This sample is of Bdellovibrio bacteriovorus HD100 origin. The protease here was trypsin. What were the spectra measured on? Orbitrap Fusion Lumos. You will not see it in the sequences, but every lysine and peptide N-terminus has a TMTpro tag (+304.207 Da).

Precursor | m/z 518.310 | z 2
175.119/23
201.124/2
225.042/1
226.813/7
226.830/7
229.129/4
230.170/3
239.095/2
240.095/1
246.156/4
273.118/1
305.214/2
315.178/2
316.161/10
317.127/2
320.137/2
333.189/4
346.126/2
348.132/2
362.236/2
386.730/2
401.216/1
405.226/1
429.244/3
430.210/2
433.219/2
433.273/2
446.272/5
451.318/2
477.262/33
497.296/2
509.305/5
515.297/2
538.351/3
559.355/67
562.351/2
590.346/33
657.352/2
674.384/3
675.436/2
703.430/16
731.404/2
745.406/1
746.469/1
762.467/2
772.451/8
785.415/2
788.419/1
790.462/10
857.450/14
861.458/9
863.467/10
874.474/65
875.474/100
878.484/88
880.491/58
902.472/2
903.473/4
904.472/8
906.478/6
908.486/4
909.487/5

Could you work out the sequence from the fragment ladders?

Precursor record: m/z 518.310 | charge 2+ | neutral mass 1034.605 Da.

y ladder, read from the C-terminal end, beginning with water plus a proton (19.018):
y1 175.119: +156.101 = R
y2 246.156: +71.037 = A
y3 333.189: +87.033 = S
y4 446.272: +113.083 = L/I
y5 559.355: +113.083 = L/I
y6 674.384: +115.029 = D
Going from the last y ion to the whole peptide (MH+): 361.23 = G with the terminal +304.21

b ions: N-terminus first, starting mass one proton (1.007):
b1 362.236: +361.229 = G with the terminal +304.21
b2 477.262: +115.026 = D
b3 590.346: +113.084 = L/I
b4 703.430: +113.084 = L/I
b5 790.462: +87.032 = S
From the final b ion to the full peptide (MH+, water subtracted): 227.14 = a mass that would fit A + R, or L/I + N, or Q + V

The peptide GDILSAR is the match, with a theoretical mass of 1034.604 Da. Note that the steps do not separate L from I.

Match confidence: 0.99
Matched peaks: 175.12 = y1 | 229.13 = y2-NH3 | 246.16 = y2 | 305.21 = whole tag | 315.18 = y3-H2O | 316.16 = y3-NH3 | 333.19 = y3 | 362.24 = b1 | 429.24 = y4-NH3 | 446.27 = y4 | 477.26 = b2 | 509.31 = precursor-H2O++ | 559.36 = y5 | 562.35 = a3 | 590.35 = b3 | 657.35 = y6-NH3 | 674.38 = y6 | 675.44 = a4 | 703.43 = b4 | 762.47 = a5 | 772.45 = b5-H2O | 790.46 = b5